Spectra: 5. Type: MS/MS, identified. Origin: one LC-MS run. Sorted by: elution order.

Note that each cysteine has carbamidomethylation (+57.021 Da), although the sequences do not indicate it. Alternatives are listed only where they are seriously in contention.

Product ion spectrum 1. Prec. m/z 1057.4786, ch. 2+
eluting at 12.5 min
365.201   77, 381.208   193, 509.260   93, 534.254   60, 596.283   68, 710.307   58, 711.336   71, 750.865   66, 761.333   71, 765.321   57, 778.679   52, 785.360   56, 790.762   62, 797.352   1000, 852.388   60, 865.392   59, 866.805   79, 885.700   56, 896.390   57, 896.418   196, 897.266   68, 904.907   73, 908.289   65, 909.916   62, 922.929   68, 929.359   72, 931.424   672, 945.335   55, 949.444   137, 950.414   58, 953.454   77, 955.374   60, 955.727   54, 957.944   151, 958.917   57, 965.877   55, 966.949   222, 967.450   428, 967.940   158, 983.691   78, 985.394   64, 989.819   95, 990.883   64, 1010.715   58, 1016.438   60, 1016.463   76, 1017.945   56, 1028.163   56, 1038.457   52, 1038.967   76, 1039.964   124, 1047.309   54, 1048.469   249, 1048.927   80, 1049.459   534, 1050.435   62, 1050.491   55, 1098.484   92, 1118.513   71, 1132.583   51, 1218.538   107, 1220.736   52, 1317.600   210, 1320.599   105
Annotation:
m/z 596.283: y(5)
m/z 710.307: y(6)
m/z 750.865: b(15)-H2O^2
m/z 797.352: y(7)
m/z 896.418: y(8)
m/z 922.929: b(18)-NH3^2
m/z 931.424: b(18)^2
m/z 949.444: y(18)^2
m/z 957.944: b(19)-H2O^2
m/z 966.949: b(19)^2
m/z 967.450: b(19)^2 iso1
m/z 967.940: b(19)^2 iso2
m/z 1016.463: b(10)
m/z 1048.469: precursor-H2O^2
m/z 1098.484: y(10)
m/z 1218.538: b(12)
m/z 1317.600: b(13)
Suggested sequence: SEVASGDNKQTTVSNSQQAY (90%)

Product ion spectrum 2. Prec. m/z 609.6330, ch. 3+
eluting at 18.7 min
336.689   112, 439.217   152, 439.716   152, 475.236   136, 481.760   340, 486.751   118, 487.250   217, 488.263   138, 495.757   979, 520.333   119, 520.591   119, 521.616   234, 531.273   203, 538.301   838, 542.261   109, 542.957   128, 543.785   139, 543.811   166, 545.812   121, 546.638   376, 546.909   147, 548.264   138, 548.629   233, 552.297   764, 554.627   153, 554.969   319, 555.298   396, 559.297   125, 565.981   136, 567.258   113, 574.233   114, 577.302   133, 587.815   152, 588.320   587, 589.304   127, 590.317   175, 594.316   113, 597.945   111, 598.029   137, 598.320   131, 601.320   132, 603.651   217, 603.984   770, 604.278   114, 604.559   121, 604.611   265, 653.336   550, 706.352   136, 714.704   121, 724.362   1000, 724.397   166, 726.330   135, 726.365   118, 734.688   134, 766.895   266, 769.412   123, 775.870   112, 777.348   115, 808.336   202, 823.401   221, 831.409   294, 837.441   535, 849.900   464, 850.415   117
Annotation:
m/z 486.751: b(9)-H2O^2
m/z 495.757: b(9)^2
m/z 543.785: b(10)-NH3^2
m/z 552.297: b(10)^2
m/z 587.815: b(11)^2
m/z 590.317: b(5)
m/z 603.651: precursor-H2O^3
m/z 603.984: precursor-NH3^3
m/z 653.336: y(5)
m/z 706.352: y(6)-H2O
m/z 724.362: y(6)
m/z 766.895: b(14)^2
m/z 831.409: b(15)^2
m/z 837.441: y(7)
m/z 849.900: y(15)^2
m/z 850.415: y(15)^2 iso1
Suggested sequence: KM[+15.9949]ADKDGDLIATKEEF (90%)

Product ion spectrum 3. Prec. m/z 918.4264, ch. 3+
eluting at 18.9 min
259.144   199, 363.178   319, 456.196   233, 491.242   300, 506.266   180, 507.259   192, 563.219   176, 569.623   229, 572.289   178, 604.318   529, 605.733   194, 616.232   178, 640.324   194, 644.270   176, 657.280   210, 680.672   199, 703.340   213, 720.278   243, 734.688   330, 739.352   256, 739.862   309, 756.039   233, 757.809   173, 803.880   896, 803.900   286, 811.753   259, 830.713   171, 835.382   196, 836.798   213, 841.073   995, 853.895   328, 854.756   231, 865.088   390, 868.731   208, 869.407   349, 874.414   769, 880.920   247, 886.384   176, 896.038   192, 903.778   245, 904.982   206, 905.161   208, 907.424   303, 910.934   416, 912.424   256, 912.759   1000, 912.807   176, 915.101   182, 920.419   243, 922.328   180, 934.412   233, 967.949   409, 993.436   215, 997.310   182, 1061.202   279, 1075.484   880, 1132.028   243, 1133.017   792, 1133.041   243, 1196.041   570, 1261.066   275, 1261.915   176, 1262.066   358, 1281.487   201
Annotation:
m/z 739.352: b(15)^2
m/z 739.862: b(15)^2 iso1
m/z 853.895: b(17)^2
m/z 880.920: y(15)^2
m/z 912.424: precursor-H2O^3
m/z 912.759: precursor-NH3^3
m/z 934.412: y(8)
m/z 967.949: b(19)^2
m/z 993.436: b(11)
m/z 1075.484: b(21)^2
m/z 1132.028: b(22)^2
m/z 1196.041: b(23)^2
Suggested sequence: NGHPTLSGGGDQREAQTLDSQIQETN (90%)

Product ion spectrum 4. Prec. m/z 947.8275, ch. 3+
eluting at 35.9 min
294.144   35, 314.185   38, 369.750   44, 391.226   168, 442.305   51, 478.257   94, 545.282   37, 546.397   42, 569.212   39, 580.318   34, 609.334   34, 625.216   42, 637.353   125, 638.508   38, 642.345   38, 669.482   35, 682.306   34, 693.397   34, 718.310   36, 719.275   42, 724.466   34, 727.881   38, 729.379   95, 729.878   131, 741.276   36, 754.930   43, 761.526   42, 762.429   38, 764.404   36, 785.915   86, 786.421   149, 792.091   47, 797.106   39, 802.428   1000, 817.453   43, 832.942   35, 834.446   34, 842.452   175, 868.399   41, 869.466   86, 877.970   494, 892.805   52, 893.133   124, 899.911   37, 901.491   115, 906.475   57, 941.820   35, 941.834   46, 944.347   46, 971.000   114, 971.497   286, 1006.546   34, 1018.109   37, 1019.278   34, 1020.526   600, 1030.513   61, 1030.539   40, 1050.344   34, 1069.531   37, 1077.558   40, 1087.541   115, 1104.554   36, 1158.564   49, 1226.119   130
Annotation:
m/z 294.144: y(3)
m/z 729.379: b(15)^2
m/z 729.878: b(15)^2 iso1
m/z 785.915: b(16)^2
m/z 786.421: b(16)^2 iso1
m/z 802.428: y(8)
m/z 842.452: b(17)^2
m/z 869.466: b(18)-NH3^2
m/z 877.970: b(18)^2
m/z 901.491: y(9)
m/z 906.475: b(19)^2
m/z 941.820: precursor-H2O^3
m/z 971.000: b(20)^2
m/z 1020.526: b(21)^2
m/z 1030.539: y(10)
m/z 1069.531: b(12)-NH3
m/z 1087.541: y(11)
m/z 1104.554: b(23)^2
m/z 1158.564: y(12)
m/z 1226.119: b(25)^2
Suggested sequence: RTALPTSGSSAGELELLAGEVPARSPGAF (90%)

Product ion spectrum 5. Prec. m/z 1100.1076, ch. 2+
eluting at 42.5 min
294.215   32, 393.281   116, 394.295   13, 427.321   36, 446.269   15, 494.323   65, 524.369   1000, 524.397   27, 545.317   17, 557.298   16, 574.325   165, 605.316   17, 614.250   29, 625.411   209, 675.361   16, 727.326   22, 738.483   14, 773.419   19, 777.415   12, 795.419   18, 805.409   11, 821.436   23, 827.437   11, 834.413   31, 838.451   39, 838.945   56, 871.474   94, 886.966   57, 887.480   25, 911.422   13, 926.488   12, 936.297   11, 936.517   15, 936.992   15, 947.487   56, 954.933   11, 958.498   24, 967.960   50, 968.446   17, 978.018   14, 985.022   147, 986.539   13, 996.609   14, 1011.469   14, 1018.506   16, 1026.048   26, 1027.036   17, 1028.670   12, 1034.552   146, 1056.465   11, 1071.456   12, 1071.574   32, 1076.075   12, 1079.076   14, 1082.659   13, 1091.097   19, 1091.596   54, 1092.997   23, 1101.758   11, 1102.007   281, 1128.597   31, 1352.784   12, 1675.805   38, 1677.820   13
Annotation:
m/z 574.325: b(5)
m/z 625.411: y(6)
m/z 738.483: y(7)
m/z 838.451: b(16)^2
m/z 838.945: b(16)^2 iso1
m/z 871.474: b(8)
m/z 886.966: b(17)^2
m/z 887.480: b(17)^2 iso1
m/z 926.488: b(18)-H2O^2
m/z 958.498: b(9)
m/z 985.022: b(19)^2
m/z 996.609: y(9)-H2O
m/z 1026.048: b(20)-NH3^2
m/z 1034.552: b(20)^2
m/z 1071.574: b(10)
m/z 1091.097: precursor-H2O^2
m/z 1091.596: precursor-NH3^2
m/z 1128.597: b(11)
Suggested sequence: KMSVQPTVSLGGFEITPPVVL (99%)

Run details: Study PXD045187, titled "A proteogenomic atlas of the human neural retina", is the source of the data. Sample organism: Homo sapiens. Conditions of this sample: material: neural retina; clinical group: healthy (no visual impairment). The digest was prepared with chymotrypsin. The instrument in this experiment was timsTOF Pro 2.